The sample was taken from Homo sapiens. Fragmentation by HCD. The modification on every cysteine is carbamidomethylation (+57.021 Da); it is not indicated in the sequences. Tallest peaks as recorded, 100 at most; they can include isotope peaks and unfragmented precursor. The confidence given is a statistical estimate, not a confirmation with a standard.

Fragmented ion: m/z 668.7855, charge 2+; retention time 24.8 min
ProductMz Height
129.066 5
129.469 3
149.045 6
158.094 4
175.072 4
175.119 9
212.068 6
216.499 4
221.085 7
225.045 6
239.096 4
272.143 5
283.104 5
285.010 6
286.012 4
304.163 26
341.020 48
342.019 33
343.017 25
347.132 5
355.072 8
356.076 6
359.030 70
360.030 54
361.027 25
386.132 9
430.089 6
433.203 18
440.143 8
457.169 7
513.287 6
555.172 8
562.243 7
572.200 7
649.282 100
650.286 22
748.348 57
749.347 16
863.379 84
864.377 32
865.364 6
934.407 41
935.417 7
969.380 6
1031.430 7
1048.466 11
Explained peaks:
175.12: y1
304.16: y2
433.20: y3
562.24: y4
649.28: y5
748.35: y6
863.38: y7
934.41: y8
1048.47: y9
175.07: b2
158.09: y1-NH3
1031.43: y9-NH3
386.13: b4-NH3
457.17: b5-NH3
572.20: b6-NH3
650.29: y5 iso1
749.35: y6 iso1
864.38: y7 iso1
935.42: y8 iso1
Peptide candidates:
#1 SSNNADVSEEER 0.99
PTMs: none
Molecular formula: C50H81N17O26
Theoretical neutral mass: 1335.5539 Da
Precursor mass error: +1.9 ppm
Explained intensity: 56%
Cleavages seen: 10 of 11
Organism: Homo sapiens
Order not shown by the fragments: none